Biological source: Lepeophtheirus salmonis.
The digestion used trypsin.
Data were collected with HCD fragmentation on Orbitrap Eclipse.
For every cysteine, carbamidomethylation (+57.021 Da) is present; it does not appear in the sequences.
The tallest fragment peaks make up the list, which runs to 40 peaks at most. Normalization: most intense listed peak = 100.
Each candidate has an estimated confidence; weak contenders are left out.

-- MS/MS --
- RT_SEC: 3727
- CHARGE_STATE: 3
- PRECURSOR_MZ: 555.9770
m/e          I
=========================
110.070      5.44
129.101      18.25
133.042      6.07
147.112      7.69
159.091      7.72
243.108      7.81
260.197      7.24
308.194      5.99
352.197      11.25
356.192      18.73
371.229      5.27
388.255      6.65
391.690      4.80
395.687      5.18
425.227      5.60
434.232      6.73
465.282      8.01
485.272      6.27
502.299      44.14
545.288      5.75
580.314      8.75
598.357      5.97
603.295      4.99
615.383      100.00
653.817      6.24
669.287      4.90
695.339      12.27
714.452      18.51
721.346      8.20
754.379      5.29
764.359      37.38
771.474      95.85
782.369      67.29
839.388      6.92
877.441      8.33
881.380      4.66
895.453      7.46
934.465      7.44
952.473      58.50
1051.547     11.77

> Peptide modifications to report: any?
The answer is no.

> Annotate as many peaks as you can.
y5 (615.383), y7 (771.474), b7 (782.369), b9 (952.473), y4 (502.299), b7-H2O (764.359), internal LNQ (356.192), y6 (714.452), y1-H2O (129.101), b6 (695.339), b10 (1051.547), b3 (352.197), b5 (580.314), b8-H2O (877.441), b4 (465.282), internal NQ (243.108), y1 (147.112), b8 (895.453), b9-H2O (934.465), y2 (260.197), y3 (388.255), y4-NH3 (485.272), y5++ (308.194), y5-NH3 (598.357), imm. H (110.070), a7 (754.379), y3-NH3 (371.229), b7++ (391.690)

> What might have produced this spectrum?
LTHLDDSLGVLNQIK
Confidence in the match: confident
Next best: nothing close

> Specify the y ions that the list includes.
y1, y2, y3, y4, y5, y6 and y7.